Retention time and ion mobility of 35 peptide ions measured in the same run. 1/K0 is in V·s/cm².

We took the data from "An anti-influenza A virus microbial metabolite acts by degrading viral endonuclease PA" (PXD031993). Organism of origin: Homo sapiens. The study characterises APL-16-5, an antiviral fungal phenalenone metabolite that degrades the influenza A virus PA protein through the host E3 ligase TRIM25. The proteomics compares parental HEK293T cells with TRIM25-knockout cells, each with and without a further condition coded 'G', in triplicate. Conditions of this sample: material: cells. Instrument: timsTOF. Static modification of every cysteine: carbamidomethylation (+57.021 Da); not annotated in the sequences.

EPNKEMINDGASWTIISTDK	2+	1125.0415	50.7	1.249
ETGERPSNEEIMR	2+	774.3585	12.1	1.022
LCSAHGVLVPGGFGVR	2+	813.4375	46.1	1.083
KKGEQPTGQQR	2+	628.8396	0.3	0.901
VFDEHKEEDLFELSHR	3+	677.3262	38.9	0.940
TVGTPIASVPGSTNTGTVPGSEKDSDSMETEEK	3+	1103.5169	37.7	1.079
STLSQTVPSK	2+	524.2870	13.7	0.856
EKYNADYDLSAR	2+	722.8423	19.2	0.982
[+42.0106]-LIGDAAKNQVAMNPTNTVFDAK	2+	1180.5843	57.6	1.280
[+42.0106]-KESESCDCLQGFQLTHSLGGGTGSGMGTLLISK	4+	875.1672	64.9	1.111
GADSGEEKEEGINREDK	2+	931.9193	7.0	1.124
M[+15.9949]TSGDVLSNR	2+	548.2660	12.3	0.880
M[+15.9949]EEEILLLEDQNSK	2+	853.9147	51.2	1.076
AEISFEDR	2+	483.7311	25.3	0.833
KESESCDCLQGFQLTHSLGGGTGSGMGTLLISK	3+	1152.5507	64.2	1.127
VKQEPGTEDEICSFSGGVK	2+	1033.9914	31.5	1.174
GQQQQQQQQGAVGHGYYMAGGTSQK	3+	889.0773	16.6	0.971
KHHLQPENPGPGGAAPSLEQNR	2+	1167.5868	13.5	1.242
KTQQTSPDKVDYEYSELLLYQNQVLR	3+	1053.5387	63.6	1.082
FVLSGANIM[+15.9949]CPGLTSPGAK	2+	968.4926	55.8	1.149
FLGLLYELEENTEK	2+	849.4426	81.8	1.100
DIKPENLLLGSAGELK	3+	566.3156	62.2	0.886
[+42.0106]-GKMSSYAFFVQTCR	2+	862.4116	58.5	1.086
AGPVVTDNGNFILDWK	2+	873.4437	74.8	1.107
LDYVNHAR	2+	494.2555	9.6	0.861
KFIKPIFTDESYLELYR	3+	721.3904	61.2	0.929
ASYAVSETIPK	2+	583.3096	28.9	0.922
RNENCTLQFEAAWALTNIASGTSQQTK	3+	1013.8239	76.4	1.081
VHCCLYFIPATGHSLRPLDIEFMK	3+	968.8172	69.2	1.048
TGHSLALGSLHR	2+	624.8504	18.4	0.977
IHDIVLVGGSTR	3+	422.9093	30.6	0.779
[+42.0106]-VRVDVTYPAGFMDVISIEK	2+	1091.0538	75.0	1.292
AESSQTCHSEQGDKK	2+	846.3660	0.4	1.045
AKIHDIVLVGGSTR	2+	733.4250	39.1	1.038
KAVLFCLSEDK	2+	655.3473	38.0	0.976